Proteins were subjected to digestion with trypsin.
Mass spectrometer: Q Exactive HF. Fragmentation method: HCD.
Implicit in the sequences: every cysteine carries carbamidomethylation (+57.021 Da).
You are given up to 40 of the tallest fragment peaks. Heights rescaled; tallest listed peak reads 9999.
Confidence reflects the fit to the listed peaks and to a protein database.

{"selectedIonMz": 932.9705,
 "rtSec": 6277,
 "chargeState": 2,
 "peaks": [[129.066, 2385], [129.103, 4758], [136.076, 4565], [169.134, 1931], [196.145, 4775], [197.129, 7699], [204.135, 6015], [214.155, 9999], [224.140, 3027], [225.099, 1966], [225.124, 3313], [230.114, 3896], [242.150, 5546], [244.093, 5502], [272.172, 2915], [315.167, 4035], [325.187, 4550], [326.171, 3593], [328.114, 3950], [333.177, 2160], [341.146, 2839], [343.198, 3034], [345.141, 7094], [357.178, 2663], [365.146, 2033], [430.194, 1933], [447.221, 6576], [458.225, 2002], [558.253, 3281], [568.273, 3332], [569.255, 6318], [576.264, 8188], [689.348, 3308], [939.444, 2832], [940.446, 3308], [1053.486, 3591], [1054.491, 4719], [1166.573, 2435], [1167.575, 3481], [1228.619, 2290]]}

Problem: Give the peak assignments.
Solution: {"y2+ +GK": 204.135, "y3+ +E": 333.177, "y4+ +N": 447.221, "y5+ +E": 576.264, "y6+ +I": 689.348, "y8+ +SY": 939.444, "y9+ +N": 1053.486, "y10+ +L": 1166.573, "b2+ +QL": 242.150, "b3+ +T": 343.198, "y1-H2O+": 129.103, "y3-H2O+": 315.167, "y4-NH3+": 430.194, "y5-H2O+": 558.253, "b2-H2O+": 224.140, "b2-NH3+": 225.124, "b3-H2O+": 325.187, "b3-NH3+": 326.171, "b5-H2O+": 568.273, "b5-NH3+": 569.255, "a2+": 214.155, "int. TQ": 230.114, "int. QD": 244.093, "int. TQD": 345.141, "int. QDL": 357.178, "int. NSY": 365.146, "int. LTQD": 458.225, "immonium Y": 136.076, "y8+ 13C": 940.446, "y9+ 13C": 1054.491, "y10+ 13C": 1167.575}

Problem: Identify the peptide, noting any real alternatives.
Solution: QLTQDLLNSYIENEGK
Confidence in the match: 99%
Other candidates: none close

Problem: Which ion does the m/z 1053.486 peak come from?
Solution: The ion observed at m/z 1053.486 is y9+. It represents the last 9 residues (NSYIENEGK), charge 1+.

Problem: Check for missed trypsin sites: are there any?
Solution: Zero.